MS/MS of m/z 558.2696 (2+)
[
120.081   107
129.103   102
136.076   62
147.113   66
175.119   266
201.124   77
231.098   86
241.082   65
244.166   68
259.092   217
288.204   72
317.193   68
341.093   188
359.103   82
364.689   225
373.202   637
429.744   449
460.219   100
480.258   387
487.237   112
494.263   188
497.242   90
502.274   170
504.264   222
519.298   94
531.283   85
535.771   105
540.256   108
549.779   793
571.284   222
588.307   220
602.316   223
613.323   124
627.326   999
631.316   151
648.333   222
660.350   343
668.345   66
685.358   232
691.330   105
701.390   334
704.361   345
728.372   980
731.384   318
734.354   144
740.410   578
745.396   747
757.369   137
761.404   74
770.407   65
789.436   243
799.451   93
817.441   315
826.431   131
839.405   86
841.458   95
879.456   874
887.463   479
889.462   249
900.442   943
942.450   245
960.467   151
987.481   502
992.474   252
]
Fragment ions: y1 at 175.119, y3 at 317.193, y4 at 480.258, y5 at 627.326, y6 at 740.410, y7 at 900.442, y8 at 987.481, b3-NH3 at 359.103, imm. F at 120.081, imm. Y at 136.076
Match: QSC(cam)LFYAAR (almost certain)
Mods: carbamidomethylation on C3; Mass error: +1.5 ppm; Intensity explained: 24%; Cleavages seen: 7 of 8; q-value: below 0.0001; Protein's organism: Toxoplasma gondii

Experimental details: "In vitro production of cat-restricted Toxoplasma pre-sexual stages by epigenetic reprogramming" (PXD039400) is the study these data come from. The study's record names Homo sapiens and Toxoplasma gondii RH. Conditions of this sample: strain: RH AP2XII-1 mAID / AP2XI-2 mAID; material: infected human foreskin fibroblast cells; genotype: AP2XII-1 and AP2XI-2 conditional double knockdown (auxin-inducible degron); treatment: indole-3-acetic acid (AP2 depletion); time: 48 h; medium: DMEM with 10% fetal bovine serum. Proteins were cut into peptides with trypsin. The mass spectrometer used for acquisition was Q Exactive HF.